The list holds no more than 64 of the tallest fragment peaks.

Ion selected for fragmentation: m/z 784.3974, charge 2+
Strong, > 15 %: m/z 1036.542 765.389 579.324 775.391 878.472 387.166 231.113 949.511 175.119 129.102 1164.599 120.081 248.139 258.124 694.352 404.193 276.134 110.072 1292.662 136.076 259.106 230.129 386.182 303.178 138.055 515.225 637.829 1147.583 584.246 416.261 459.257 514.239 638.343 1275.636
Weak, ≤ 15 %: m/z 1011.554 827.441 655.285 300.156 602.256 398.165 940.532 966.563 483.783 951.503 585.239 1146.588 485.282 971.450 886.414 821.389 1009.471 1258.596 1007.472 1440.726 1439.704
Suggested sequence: QFQQSALADYIQR
Certainty: secure
Molecular formula: C69H106N20O22 | Monoisotopic mass: 1566.7791 Da | Precursor error: +0.8 ppm | Share of listed intensity explained: 76% | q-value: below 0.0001 | Protein match: Protein Shroom3 (Shroom3, Q9QXN0) | Protein's organism: Mus musculus | Precursor neutral mass: 1566.780 Da
Ion assignments:
- y1, 175.119
- y2, 303.178
- y3, 416.261
- y4, 579.324
- y5, 694.352
- y6, 765.389
- y7, 878.472
- y8, 949.511
- y9, 1036.542
- y10, 1164.599
- y11, 1292.662
- b2, 276.134
- b3, 404.193
- y10-H2O, 1146.588
- y10-NH3, 1147.583
- y11-NH3, 1275.636
- y11-H2O++, 637.829
- b2-H2O, 258.124
- b2-NH3, 259.106
- b3-H2O, 386.182
- b3-NH3, 387.166
- b4-H2O, 514.239
- b4-NH3, 515.225
- b5-NH3, 602.256
- b9-H2O, 971.450
- a2, 248.139
- p-H2O++, 775.391
- int LAD, 300.156
- immonium F, 120.081
- immonium Y, 136.076

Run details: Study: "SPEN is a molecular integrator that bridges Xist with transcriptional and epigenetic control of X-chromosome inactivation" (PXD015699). Source organism: Mus musculus. Sample conditions: material: nuclear extract; extract: GFP-trap immunoprecipitate. The proteins underwent trypsin digestion. The measurements used Q Exactive HF-X as the mass spectrometer and HCD for fragmentation.